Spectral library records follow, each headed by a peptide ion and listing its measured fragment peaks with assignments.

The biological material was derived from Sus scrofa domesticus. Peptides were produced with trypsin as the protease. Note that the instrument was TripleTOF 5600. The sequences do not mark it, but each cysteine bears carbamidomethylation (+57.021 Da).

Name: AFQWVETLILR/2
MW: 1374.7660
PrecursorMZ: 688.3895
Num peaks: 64
101.071 7 imm. Q
120.080 4 imm. F
175.119 2 y1
185.094 2
191.117 14 a2
195.077 4
201.120 2
203.103 2 int ET-CO
213.087 3 int ET-H2O
219.112 9 b2
229.118 2 int VE
231.095 2 int ET
269.140 2
276.135 6 int FQ
287.151 4 int QW-CO
288.202 5 y2
297.127 2
298.117 2
310.104 3
315.146 4 int QW
328.114 5
330.162 2
346.125 6
347.171 15 b3
395.199 2
397.184 3
401.285 7 y3
413.204 8
431.175 2
441.198 9
459.204 2
514.369 4 y4
526.234 2
533.250 10 b4
544.276 3
554.286 4
570.333 14 y9-H2O²⁺
579.340 6 y9²⁺
609.266 2
615.299 2 b5-NH3
615.419 16 y5
632.335 18
632.846 4
657.873 2
667.371 2
726.450 3 y6-H2O
744.459 57 y6
745.420 2
793.423 2
832.438 4
843.528 63 y7
849.470 2
931.519 3
975.498 2 b8
1011.600 3 y8-H2O
1029.610 100 y8
1140.640 10 y9-NH3
1148.655 10
1157.673 20 y9
1378.711 16
1491.792 49
1604.880 32
1717.969 7
1832.995 12
Conf.: firm

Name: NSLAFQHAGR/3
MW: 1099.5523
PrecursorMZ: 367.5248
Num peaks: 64
110.074 5 imm. H
120.079 23 imm. F
129.066 5 int AG
129.102 9
173.125 6
174.090 13 a2
183.112 5
191.119 6
202.084 9 b2
219.077 11
220.623 12 y4²⁺
232.142 9 y2
233.164 20
251.100 6
253.117 10
275.646 10
284.648 11 y5²⁺
303.181 20 y3
315.166 7 b3
340.664 7
342.169 7
346.508 5
356.177 25
361.524 26 p-H2O³⁺
361.851 29 p-NH3³⁺
430.483 16
430.731 11
440.240 50 y4
450.245 60 y8²⁺
450.739 12
473.243 77
487.293 19
498.753 14
509.241 6
512.750 5
536.266 4
551.258 10
551.263 15 y5-NH3
568.294 29 y5
578.281 5
585.337 5
586.336 13
603.357 2
618.342 1
620.326 1
629.311 2
631.105 1
632.378 1
634.260 1
636.277 1
664.252 2
713.344 2
715.364 40 y6
715.368 17
716.355 2
725.352 7
786.405 100 y7
786.408 15
787.388 2
796.391 12
986.514 27 y9
1012.535 4
1100.562 84 p
1266.470 1
Conf.: firm

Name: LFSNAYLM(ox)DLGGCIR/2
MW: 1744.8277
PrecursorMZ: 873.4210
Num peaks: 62
120.077 27
136.079 64
159.093 18
213.158 18
216.105 18
221.127 18
234.119 18
252.126 18
261.163 27 b2
270.170 18
281.151 18
284.110 18
298.191 18
341.135 18
342.127 18
376.213 18
421.234 18
471.220 18
505.270 36
549.301 27
557.250 27
562.254 55
563.264 27
633.221 27
634.236 27
651.308 38
675.366 45 y6
679.261 18
710.346 27
790.378 37 y7
835.384 18
855.399 18
860.468 36
864.421 36 p-H2O²⁺
892.470 27
922.402 27
937.424 73 y8
969.397 18
986.502 55
988.362 8
1050.507 100 y9
1072.507 27
1079.466 27
1089.588 45
1149.569 73 y10-CH4SO
1168.437 18
1198.616 18
1213.562 80 y10
1220.596 19
1220.656 18
1252.574 18
1258.681 18
1280.548 18
1284.611 27 y11
1304.690 18
1334.670 18
1409.618 18
1421.619 27
1421.717 46
1485.646 18
1485.713 27
1498.391 10
Conf.: firm